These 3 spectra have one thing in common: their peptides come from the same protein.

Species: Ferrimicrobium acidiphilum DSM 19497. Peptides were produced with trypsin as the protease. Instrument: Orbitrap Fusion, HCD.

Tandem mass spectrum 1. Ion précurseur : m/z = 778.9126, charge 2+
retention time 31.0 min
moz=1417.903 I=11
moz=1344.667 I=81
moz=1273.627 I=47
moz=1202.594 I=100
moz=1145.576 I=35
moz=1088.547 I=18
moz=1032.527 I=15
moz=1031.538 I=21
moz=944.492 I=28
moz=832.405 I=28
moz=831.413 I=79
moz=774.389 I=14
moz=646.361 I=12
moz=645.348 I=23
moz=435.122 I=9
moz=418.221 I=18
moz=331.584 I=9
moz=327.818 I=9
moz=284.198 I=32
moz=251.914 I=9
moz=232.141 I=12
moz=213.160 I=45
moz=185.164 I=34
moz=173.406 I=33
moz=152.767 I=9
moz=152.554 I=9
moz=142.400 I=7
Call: IVAAGGGSLGEGAVWGR, probability 99%
Fragment matches: 1202.594 y13 | 1344.667 y15 | 831.413 y8 | 1273.627 y14 | 213.160 b2 | 1145.576 y12 | 185.164 a2 | 284.198 b3 | 944.492 y9 | 645.348 y6 | 1031.538 y10 | 1088.547 y11 | 418.221 y3 | 774.389 y7 | 232.141 y2

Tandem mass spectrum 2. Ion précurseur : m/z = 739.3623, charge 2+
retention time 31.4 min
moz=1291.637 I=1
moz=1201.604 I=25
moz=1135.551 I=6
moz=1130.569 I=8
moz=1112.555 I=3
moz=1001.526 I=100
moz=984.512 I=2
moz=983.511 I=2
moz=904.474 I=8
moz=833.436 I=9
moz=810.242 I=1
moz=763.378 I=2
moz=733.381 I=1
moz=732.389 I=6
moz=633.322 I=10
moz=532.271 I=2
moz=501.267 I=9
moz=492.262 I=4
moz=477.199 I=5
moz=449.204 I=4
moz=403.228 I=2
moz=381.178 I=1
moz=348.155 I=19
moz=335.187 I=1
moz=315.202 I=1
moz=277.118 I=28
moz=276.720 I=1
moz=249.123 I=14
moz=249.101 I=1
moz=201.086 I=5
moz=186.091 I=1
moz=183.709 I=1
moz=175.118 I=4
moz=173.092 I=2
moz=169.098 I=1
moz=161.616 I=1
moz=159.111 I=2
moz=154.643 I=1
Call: FQ[Deamidated]AEPATVTELDR, probability 98%
Fragment matches: 1001.526 y9 | 277.118 b2 | 1201.604 y11 | 348.155 b3 | 249.123 a2 | 633.322 y5 | 501.267 y9^2 | 833.436 y7 | 1130.569 y10 | 904.474 y8 | 732.389 y6 | 477.199 b4 | 201.086 internal-Q[Deamidated]A | 492.262 y9-H2O^2 | 449.204 a4 | 175.118 y1 | 1112.555 y10-H2O | 984.512 y9-H2O iso1 | 983.511 y9-H2O | 532.271 y4 | 403.228 y3 | 173.092 internal-AT | 169.098 internal-PA

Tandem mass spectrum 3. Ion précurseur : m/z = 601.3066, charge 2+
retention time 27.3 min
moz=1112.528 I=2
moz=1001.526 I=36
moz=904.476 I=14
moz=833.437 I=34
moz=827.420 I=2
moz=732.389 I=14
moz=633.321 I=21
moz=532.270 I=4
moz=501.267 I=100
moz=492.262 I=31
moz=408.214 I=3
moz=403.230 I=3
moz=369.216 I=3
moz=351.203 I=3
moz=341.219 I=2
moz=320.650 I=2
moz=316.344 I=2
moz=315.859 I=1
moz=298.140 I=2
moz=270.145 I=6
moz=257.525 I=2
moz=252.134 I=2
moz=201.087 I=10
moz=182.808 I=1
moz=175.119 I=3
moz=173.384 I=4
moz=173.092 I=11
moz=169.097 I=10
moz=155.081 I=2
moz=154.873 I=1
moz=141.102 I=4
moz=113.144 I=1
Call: AEPATVTELDR, probability 99%
Fragment matches: 501.267 y9^2 | 1001.526 y9 | 833.437 y7 | 492.262 y9-H2O^2 | 633.321 y5 | 732.389 y6 | 904.476 y8 | 173.092 a2 | 201.087 b2 | 169.097 internal-PA | 270.145 a3 | 532.270 y4 | 141.102 internal-PA-CO | 403.230 y3 | 408.214 y7-H2O^2 | 369.216 internal-PATV | 175.119 y1 | 298.140 b3

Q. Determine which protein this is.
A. Small ribosomal subunit protein bS6 (rpsF, A0A0D8FV68).

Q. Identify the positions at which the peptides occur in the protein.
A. IVAAGGGSLGEGAVWGR (39-55), FQAEPATVTELDR (75-87), AEPATVTELDR (77-87).

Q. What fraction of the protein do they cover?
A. 30 of 121 residues; coverage 25%.